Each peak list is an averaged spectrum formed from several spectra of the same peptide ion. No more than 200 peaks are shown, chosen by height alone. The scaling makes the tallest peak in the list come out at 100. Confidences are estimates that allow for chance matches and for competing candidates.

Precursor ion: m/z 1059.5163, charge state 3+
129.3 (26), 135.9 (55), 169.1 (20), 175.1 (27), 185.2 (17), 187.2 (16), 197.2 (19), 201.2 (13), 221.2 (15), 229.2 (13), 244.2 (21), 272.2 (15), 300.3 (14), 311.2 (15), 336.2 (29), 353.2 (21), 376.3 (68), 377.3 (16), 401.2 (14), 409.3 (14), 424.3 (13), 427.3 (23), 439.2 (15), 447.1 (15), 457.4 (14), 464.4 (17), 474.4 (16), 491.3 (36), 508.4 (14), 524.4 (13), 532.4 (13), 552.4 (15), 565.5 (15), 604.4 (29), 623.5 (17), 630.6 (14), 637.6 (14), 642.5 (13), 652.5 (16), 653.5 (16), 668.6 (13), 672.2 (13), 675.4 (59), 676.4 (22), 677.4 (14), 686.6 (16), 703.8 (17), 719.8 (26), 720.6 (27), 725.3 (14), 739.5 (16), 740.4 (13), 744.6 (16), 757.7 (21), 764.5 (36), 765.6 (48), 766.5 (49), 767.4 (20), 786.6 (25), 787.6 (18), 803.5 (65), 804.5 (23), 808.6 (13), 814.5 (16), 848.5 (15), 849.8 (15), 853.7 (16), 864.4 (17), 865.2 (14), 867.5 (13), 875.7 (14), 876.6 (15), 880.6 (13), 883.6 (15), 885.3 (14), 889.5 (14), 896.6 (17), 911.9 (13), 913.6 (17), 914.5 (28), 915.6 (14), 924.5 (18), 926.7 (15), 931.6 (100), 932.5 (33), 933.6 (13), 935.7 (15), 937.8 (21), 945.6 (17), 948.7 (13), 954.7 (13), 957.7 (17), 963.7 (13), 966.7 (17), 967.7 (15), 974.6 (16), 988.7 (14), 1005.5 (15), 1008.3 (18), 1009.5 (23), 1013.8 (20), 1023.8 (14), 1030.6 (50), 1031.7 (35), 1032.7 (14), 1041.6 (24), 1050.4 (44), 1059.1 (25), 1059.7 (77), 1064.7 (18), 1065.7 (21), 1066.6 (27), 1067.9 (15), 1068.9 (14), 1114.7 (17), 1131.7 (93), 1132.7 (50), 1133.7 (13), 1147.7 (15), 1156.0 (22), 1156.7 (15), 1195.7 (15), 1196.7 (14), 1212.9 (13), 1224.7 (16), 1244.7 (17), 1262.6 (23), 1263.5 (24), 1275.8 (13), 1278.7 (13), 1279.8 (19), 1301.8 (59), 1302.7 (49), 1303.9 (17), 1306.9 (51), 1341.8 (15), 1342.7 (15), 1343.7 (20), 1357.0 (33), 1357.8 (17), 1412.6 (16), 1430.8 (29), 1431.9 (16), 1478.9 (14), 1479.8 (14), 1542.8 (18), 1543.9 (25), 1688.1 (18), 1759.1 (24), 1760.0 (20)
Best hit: YGDQTSTITEAHIAGSLEGLTVQ(deam)QALDSNR
Estimated probability: 55%
Other contenders: YGDQTSTITEAHIAGSLEGLTVQQ(deam)ALDSNR 25%; YGDQ(deam)TSTITEAHIAGSLEGLTVQQALDSNR 15%
Fragment annotation, assuming the first: 175.1 [y1]; 221.2 [b2]; 272.2 [y2-NH3]; 336.2 [b3]; 376.3 [y3]; 377.3 [y3+i]; 491.3 [y4]; 604.4 [y5]; 675.4 [y6]; 676.4 [y6+i]; 764.5 [b15-H2O^2]; 803.5 [y7]; 804.5 [y7+i]; 848.5 [b8-H2O]; 880.6 [y17^2]; 914.5 [y8-H2O]; 915.6 [y8-H2O+i]; 932.5 [y8]; 933.6 [y8+i]; 966.7 [b19^2]; 1005.5 [y19^2 or y29^3]; 1132.7 [y10]; 1133.7 [y10+i]; 1212.9 [y23^2]; 1263.5 [y24^2]; 1302.7 [y12]; 1303.9 [y12+i]; 1306.9 [y25^2]; 1343.7 [b26^2]; 1357.0 [y26^2]; 1478.9 [y28^2]

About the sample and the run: The material is from Zea mays. Note that fragmentation was by HCD. The fragment scans are low resolution (about ±0.5 m/z).